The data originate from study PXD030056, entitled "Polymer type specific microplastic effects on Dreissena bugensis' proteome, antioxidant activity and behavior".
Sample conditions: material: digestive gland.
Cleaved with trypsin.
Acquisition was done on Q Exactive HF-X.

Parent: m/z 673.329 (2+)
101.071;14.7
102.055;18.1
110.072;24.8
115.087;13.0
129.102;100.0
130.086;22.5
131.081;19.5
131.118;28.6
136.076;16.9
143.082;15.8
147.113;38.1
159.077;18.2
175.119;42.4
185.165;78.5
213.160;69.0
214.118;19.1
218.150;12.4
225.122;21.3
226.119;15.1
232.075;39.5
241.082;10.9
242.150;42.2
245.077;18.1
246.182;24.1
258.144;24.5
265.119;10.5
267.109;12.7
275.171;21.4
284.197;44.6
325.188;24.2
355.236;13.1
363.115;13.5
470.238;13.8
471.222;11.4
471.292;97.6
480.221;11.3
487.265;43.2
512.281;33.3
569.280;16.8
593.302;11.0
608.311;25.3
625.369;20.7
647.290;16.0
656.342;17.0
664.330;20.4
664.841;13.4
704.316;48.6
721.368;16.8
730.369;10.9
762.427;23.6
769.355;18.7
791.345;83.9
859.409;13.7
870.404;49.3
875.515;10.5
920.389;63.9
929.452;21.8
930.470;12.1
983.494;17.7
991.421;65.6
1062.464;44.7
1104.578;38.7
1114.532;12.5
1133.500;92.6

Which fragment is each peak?
101.071 [imm(Q)]; 102.055 [imm(E)]; 115.087 [int AA-CO]; 143.082 [int AA]; 175.119 [y1]; 185.165 [a2]; 213.160 [b2]; 214.118 [int AAA]; 242.150 [int VAA]; 284.197 [b3]; 355.236 [b4]; 470.238 [y4-NH3]; 487.265 [y4]; 647.290 [y5]; 664.330 [p-H2O²⁺]; 704.316 [y6]; 791.345 [y7]; 920.389 [y8]; 991.421 [y9]; 1062.464 [y10]; 1133.500 [y11]

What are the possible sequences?
LVAAAESGC(cam)PSQR (prob. 0.99)

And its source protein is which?
Protein HID1 (DPMN_026468, A0A9D4LTH1, Dreissena polymorpha), residues 77 to 89.

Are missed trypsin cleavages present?
The peptide contains none.

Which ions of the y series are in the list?
y1, y4, y5, y6, y7, y8, y9, y10 and y11.